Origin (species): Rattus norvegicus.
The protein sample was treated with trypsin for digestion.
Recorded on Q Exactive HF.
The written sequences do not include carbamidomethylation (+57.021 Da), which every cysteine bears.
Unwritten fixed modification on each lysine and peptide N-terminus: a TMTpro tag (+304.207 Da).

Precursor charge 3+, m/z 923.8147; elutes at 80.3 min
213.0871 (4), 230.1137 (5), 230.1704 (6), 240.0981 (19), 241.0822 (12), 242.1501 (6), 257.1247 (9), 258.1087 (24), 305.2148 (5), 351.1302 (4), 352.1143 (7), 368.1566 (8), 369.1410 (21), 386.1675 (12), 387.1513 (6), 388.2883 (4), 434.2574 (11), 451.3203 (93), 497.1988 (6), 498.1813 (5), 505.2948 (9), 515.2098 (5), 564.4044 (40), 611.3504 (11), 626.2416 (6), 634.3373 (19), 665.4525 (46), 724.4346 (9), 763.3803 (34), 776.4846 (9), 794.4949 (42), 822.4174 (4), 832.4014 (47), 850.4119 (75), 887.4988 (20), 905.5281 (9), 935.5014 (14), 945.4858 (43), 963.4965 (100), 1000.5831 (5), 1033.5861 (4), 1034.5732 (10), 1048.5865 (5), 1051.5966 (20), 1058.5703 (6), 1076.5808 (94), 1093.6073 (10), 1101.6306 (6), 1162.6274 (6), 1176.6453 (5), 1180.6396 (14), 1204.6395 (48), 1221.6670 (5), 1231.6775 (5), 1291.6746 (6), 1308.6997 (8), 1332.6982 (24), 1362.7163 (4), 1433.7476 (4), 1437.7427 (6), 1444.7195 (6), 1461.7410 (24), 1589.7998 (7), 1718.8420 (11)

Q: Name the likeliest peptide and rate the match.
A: EAEESLLQQEQEQEETLK (very strong, 99%)

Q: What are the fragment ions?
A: 230.1137 is internal-QE-CO, 240.0981 is internal-QE-H2O, 242.1501 is internal-LQ, 257.1247 is internal-QQ, 258.1087 is internal-QE, 305.2148 is intact tag, 368.1566 is internal-QQE-H2O, 369.1410 is internal-EQE-H2O, 386.1675 is internal-QQE, 387.1513 is internal-EQE, 434.2574 is b1, 451.3203 is y1, 505.2948 is b2, 515.2098 is internal-QEQE, 564.4044 is y2, 634.3373 is b3, 665.4525 is y3, 763.3803 is b4, 776.4846 is y4-H2O, 794.4949 is y4, 822.4174 is a5, 832.4014 is b5-H2O, 850.4119 is b5, 905.5281 is y5-H2O, 935.5014 is a6, 945.4858 is b6-H2O, 963.4965 is b6, 1033.5861 is y6-H2O, 1034.5732 is y6-NH3, 1048.5865 is a7, 1051.5966 is y6, 1058.5703 is b7-H2O, 1076.5808 is b7, 1162.6274 is y7-H2O, 1176.6453 is a8, 1180.6396 is y7, 1204.6395 is b8, 1291.6746 is y8-NH3, 1308.6997 is y8, 1332.6982 is b9, 1433.7476 is a10, 1437.7427 is y9, 1444.7195 is b10-NH3, 1461.7410 is b10, 1589.7998 is b11, 1718.8420 is b12

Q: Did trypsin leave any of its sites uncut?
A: No missed sites.

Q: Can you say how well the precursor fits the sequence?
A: Expected m/z 923.8144; deviation +0.4 ppm.